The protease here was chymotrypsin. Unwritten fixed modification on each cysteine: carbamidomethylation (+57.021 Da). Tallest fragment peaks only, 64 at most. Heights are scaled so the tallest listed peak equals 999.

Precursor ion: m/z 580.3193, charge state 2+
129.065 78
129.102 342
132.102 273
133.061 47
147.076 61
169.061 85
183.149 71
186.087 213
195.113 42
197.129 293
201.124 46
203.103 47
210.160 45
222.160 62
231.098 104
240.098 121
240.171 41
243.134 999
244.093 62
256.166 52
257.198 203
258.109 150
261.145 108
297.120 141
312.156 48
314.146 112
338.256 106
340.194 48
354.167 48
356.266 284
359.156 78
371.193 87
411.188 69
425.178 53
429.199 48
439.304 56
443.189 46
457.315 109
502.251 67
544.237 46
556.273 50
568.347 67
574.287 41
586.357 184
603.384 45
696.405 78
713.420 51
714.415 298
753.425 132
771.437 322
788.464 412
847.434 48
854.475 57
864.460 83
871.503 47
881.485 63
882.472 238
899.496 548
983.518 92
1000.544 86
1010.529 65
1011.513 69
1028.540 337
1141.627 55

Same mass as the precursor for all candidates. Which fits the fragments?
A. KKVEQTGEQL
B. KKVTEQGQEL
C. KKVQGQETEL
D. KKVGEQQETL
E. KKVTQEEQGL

Option: B; peptide: KKVTEQGQEL. Series b and y, matched ions: 6 for A, 11 for B, 6 for C, 4 for D and 6 for E.

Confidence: 99%
Explained peaks: y1 132.10, int. QG 186.09, int. VT 201.12, int. TE-CO 203.10, int. TE 231.10, int. EQ-H2O 240.10, b2-NH3 240.17, y2-H2O 243.13, b2 257.20, int. EQ 258.11, y2 261.15, int. QGQ 314.15, b3-H2O 338.26, b3 356.27, int. TEQ 359.16, y3-H2O 371.19, y4-NH3 429.20, b4-H2O 439.30, int. EQGQ 443.19, b4 457.32, y5-H2O 556.27, b5-H2O 568.35, y5 574.29, b5 586.36, b6-H2O 696.41, b6 714.42, b7-H2O 753.43, b7 771.44, a8 871.50, b8-H2O 881.49, b8-NH3 882.47, b8 899.50, a9 1000.54, b9-H2O 1010.53, b9-NH3 1011.51, b9 1028.54